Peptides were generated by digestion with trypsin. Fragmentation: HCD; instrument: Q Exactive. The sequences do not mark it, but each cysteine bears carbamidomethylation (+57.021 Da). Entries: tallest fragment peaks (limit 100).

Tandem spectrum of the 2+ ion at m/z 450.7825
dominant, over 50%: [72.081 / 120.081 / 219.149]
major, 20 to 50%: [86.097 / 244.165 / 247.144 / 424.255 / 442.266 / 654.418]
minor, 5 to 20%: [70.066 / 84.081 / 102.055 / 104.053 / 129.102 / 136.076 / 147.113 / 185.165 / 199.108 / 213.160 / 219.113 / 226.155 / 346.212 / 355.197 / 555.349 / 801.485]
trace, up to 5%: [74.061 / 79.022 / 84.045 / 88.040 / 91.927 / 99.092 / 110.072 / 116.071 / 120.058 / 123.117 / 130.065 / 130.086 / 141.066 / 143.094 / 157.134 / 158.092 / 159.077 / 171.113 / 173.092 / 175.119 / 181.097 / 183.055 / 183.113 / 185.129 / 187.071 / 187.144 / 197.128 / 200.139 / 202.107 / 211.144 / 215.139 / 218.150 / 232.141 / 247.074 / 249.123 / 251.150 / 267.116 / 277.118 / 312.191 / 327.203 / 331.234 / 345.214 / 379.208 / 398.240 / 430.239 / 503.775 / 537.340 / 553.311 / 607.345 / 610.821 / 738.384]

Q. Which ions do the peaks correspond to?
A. y1 at 147.11, y2 at 244.17, y3 at 345.21, y4 at 442.27, y5 at 555.35, y6 at 654.42, y7 at 801.49, b2 at 247.14, b3 at 346.21, y1-H2O at 129.10, y1-NH3 at 130.09, y2-H2O at 226.16, y3-H2O at 327.20, y4-H2O at 424.26, y5-H2O at 537.34, a2 at 219.15, PT-CO internal at 171.11, PT-H2O internal at 181.10, VI-CO internal at 185.17, PT internal at 199.11, IP internal at 211.14, VI internal at 213.16, IPT internal at 312.19, immonium P at 70.07, immonium V at 72.08, immonium T at 74.06, immonium K-NH3 at 84.08, immonium L/I at 86.10, immonium F at 120.08

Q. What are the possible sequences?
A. VFVIPTPK, 99%

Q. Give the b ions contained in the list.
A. b2 and b3.

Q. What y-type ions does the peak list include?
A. y1, y2, y3, y4, y5, y6 and y7.